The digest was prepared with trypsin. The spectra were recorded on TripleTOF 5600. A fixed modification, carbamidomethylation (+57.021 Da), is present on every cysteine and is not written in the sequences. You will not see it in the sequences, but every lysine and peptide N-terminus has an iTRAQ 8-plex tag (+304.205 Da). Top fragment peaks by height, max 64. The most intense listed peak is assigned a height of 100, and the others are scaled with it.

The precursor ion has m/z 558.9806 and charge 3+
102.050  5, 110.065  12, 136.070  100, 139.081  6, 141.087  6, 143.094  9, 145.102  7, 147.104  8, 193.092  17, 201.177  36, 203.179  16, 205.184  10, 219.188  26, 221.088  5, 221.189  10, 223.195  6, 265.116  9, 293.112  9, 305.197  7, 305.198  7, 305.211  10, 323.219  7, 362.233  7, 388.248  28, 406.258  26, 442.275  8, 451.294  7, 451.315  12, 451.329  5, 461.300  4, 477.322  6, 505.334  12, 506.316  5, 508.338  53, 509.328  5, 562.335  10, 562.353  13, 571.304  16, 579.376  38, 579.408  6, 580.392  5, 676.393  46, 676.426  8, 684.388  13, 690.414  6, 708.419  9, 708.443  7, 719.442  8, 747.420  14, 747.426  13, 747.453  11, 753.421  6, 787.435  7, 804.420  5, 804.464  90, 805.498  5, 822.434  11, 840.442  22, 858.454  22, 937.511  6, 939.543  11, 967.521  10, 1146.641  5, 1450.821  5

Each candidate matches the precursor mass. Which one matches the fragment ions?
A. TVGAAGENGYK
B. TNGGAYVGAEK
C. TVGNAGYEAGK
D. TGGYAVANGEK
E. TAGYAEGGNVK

C: TVGNAGYEAGK.

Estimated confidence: near certain
Assigned peaks:
ion	m/z
cleaved tag	305.211
b1	406.258
y1	451.315
b2	505.334
y2	508.338
b3	562.353
y3	579.376
b4	676.393
y4-H2O	690.414
y4	708.419
b5	747.426
b6-NH3	787.435
b6	804.464
b7	967.521